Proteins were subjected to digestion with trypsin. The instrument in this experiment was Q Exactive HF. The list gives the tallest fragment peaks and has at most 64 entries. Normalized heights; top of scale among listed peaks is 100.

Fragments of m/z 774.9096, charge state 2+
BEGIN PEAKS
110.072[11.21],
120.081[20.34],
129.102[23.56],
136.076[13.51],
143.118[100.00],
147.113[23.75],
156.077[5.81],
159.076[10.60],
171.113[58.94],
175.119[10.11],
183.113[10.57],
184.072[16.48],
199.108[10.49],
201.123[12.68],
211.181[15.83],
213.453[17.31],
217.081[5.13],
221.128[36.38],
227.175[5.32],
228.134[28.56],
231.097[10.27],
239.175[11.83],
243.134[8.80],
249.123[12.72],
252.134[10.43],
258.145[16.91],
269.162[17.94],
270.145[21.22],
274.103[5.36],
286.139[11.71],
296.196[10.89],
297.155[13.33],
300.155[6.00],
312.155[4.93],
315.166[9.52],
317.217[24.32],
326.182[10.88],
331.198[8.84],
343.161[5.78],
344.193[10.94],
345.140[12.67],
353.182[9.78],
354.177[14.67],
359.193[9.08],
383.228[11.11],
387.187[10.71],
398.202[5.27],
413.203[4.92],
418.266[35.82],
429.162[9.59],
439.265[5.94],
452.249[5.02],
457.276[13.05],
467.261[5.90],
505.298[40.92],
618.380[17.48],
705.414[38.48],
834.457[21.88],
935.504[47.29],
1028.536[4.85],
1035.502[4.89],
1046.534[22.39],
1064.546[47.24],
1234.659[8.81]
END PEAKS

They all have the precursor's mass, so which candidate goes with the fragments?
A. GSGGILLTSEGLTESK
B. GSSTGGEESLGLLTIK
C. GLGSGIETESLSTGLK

C = GLGSGIETESLSTGLK. For the b and y ions, the match counts are 2 for A, 1 for B and 13 for C.

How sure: very high
Assigned peaks: 147.113 [y1]; 317.217 [y3]; 418.266 [y4]; 505.298 [y5]; 618.380 [y6]; 705.414 [y7]; 834.457 [y8]; 935.504 [y9]; 1064.546 [y10]; 1234.659 [y12]; 171.113 [b2]; 228.134 [b3]; 315.166 [b4]; 129.102 [y1-H2O]; 1046.534 [y10-H2O]; 297.155 [b4-H2O]; 354.177 [b5-H2O]; 467.261 [b6-H2O]; 143.118 [a2]; 159.076 [internal TG]; 183.113 [internal SL-H2O]; 201.123 [internal SL]; 217.081 [internal ES]; 231.097 [internal ET]; 243.134 [internal IE]; 258.145 [internal LGS]; 300.155 [internal GIE]; 359.193 [internal LSTG]; 387.187 [internal SGIE]